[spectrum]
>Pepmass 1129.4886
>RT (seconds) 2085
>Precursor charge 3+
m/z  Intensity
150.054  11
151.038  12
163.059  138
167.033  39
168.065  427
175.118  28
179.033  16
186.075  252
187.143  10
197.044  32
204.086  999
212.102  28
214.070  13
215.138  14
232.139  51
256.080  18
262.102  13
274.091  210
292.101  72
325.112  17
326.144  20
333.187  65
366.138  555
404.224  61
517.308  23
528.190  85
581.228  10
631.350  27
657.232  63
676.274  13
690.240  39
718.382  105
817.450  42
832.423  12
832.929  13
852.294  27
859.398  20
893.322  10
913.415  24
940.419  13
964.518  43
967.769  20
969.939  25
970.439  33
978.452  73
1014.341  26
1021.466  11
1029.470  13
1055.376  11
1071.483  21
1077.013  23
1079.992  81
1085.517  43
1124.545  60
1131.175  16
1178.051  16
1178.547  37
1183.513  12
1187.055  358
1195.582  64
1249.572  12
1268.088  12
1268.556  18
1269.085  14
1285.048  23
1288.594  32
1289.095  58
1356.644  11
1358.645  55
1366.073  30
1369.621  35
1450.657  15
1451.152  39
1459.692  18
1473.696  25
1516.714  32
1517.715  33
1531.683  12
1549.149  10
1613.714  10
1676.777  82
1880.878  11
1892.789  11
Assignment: ITPNNNGTYAC(cam)FVSNLATGR, glycosylated (about 1216 Da of glycan, composition uncertain) - strong, 90%
Peaks accounted for:
175.118: y1 +R
232.139: y2 +G
333.187: y3 +T
404.224: y4 +A
517.308: y5 +L
631.350: y6 +N
718.382: y7 +S
817.450: y8 +V
964.518: y9 +F
1124.545: y10 +C(cam)
1195.582: y11 +A
1358.645: y12 +Y
1459.692: y13 +T
1516.714: y14 +G
978.452: y18(2+)
215.138: b2 +IT
1178.547: y11-NH3
969.939: y18-NH3(2+)
187.143: a2
168.065: HexNAc-2H2O oxonium
186.075: HexNAc-H2O oxonium
204.086: HexNAc oxonium
366.138: HexHexNAc oxonium
528.190: Hex2HexNAc oxonium
859.398: Y2(3+)
913.415: Y3(3+)
1085.517: Y0(2+)
1187.055: Y1(2+)
1288.594: Y2(2+)
1369.621: Y3(2+)
1450.657: Y4(2+)
1531.683: Y5(2+)
212.102: PN internal
326.144: PNN internal
970.439: y18-NH3(2+) 13C
1289.095: Y2(2+) 13C
1451.152: Y4(2+) 13C
1517.715: y14 13C

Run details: The protein sample was treated with trypsin for digestion. Frag. method: HCD.